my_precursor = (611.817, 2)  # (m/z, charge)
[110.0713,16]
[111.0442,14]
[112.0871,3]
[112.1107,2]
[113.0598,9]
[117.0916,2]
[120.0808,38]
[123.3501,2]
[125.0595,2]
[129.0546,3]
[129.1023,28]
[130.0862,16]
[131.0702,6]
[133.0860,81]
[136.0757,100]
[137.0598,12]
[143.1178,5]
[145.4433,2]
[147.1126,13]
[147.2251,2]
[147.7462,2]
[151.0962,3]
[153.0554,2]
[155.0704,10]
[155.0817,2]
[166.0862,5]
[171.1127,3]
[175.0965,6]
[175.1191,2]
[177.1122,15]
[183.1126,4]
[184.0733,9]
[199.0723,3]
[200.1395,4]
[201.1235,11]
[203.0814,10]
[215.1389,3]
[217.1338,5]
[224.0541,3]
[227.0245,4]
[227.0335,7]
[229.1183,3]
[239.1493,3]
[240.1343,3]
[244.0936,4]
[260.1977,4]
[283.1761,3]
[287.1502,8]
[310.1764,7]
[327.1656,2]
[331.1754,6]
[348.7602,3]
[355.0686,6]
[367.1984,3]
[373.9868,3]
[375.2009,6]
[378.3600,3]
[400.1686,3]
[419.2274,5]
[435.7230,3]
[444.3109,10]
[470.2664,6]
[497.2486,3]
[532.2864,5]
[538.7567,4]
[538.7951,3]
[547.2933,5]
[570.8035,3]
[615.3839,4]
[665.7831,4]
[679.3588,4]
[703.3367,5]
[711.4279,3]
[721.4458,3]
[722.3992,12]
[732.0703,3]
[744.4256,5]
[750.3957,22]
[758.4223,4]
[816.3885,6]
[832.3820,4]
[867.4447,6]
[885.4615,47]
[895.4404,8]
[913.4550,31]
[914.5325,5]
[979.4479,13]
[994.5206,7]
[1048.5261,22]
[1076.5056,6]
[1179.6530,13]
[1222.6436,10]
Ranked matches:
- EVFRFAYYK (prob. 0.99)
Modified residues: none
Intensity explained: 48%
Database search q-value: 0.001
From protein: Gamma-secretase subunit APH-1A (APH1A, Q96BI3)
Location: 84-92
Species: Homo sapiens
Peaks accounted for: 112.0871 (imm(R-17)), 120.0808 (imm(F)), 129.1023 (y1-18), 130.0862 (y1-17), 136.0757 (imm(Y)), 147.1126 (y1), 201.1235 (a2), 229.1183 (b2), 310.1764 (y2), 331.1754 (b5-18(2+)), 532.2864 (b4), 538.7567 (b8(2+)), 547.2933 (y8(2+)), 679.3588 (b5), 722.3992 (a6), 750.3957 (b6), 885.4615 (a7), 895.4404 (b7-18), 913.4550 (b7), 994.5206 (y7), 1048.5261 (a8), 1076.5056 (b8)

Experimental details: Species sampled: Homo sapiens. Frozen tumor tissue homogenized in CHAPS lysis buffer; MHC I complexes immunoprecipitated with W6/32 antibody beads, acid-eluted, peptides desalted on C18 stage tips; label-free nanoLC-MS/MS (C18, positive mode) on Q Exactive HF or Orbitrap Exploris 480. Sample details: material: lung tumor tissue; clinical group: non-small cell lung carcinoma; extract: MHC class I immunoprecipitation (W6/32), eluted peptides. The analysis was done without digesting the sample with a protease.